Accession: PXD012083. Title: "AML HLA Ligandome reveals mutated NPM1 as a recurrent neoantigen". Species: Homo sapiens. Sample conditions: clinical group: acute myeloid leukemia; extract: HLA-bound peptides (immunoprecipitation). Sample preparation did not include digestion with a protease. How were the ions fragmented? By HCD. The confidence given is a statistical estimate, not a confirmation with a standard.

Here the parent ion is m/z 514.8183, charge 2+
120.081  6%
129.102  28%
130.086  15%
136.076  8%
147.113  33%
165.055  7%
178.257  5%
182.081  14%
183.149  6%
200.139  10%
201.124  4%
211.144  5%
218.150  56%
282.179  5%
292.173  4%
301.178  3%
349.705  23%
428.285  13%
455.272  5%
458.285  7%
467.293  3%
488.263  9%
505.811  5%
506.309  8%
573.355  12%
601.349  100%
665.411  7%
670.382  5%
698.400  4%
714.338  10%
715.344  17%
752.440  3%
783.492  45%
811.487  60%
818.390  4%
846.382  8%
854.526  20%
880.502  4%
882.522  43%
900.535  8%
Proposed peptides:
* RLMSLPIAK - 99%
Mods: none | Calculated monoisotopic mass: 1027.6212 Da | Precursor mass error: +0.8 ppm | Matched intensity: 81% | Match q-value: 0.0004 | Protein: Bombesin receptor-activated protein C6orf89 (C6orf89, Q6UWU4) | Protein's organism: Homo sapiens
Fragment annotation: 129.102: y1-18 | 130.086: y1-17 | 147.113: y1 | 183.149: internal LP-28 | 200.139: y2-18 | 201.124: y2-17 | 211.144: internal LP | 218.150: y2 | 282.179: internal PIA | 292.173: b5-18(2+) | 301.178: b5(2+) | 349.705: b6(2+) | 428.285: y4 | 488.263: b4 | 505.811: precursor-18(2+) | 506.309: precursor-17(2+) | 573.355: a5 | 601.349: b5 | 698.400: b6 | 783.492: a7 | 811.487: b7 | 854.526: a8 | 882.522: b8